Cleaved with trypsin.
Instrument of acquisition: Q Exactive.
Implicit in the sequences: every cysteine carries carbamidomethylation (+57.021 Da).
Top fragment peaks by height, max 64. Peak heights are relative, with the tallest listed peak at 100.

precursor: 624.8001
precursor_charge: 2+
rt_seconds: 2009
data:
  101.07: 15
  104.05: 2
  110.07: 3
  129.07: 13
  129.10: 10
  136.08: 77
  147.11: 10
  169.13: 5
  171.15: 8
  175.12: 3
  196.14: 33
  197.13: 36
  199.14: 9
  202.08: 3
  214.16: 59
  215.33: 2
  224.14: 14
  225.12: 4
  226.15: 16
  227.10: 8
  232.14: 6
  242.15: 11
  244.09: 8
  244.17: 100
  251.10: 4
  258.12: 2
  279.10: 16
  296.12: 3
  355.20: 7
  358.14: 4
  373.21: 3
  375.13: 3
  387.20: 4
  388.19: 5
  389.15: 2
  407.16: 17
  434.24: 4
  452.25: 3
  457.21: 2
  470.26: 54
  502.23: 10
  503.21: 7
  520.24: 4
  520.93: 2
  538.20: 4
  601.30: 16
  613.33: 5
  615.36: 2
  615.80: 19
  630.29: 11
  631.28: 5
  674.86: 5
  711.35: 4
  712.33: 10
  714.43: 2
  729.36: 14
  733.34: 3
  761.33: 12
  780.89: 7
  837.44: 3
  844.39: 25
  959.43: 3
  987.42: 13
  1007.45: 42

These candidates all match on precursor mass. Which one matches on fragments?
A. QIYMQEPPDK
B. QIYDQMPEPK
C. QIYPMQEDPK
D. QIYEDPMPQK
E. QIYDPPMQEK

B, peptide QIYDQMPEPK.

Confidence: near certain, 99%
Matched peaks: 101.07 [a1] | 104.05 [imm. M] | 129.10 [y1-H2O] | 136.08 [imm. Y] | 147.11 [y1] | 214.16 [a2] | 224.14 [b2-H2O] | 225.12 [b2-NH3] | 226.15 [y2-H2O] | 227.10 [int. PE] | 242.15 [b2] | 244.09 [int. DQ] | 244.17 [y2] | 251.10 [int. YD-CO] | 279.10 [int. YD] | 355.20 [y3-H2O] | 358.14 [int. MPE] | 373.21 [y3] | 375.13 [int. DQM] | 387.20 [b3-H2O] | 388.19 [b3-NH3] | 407.16 [int. YDQ] | 452.25 [y4-H2O] | 470.26 [y4] | 502.23 [b4-H2O] | 503.21 [b4-NH3] | 520.24 [b4] | 538.20 [int. YDQM] | 601.30 [y5] | 615.80 [parent-H2O^2] | 630.29 [b5-H2O] | 711.35 [y6-H2O] | 712.33 [y6-NH3] | 729.36 [y6] | 761.33 [b6-H2O] | 844.39 [y7] | 987.42 [b8-H2O] | 1007.45 [y8]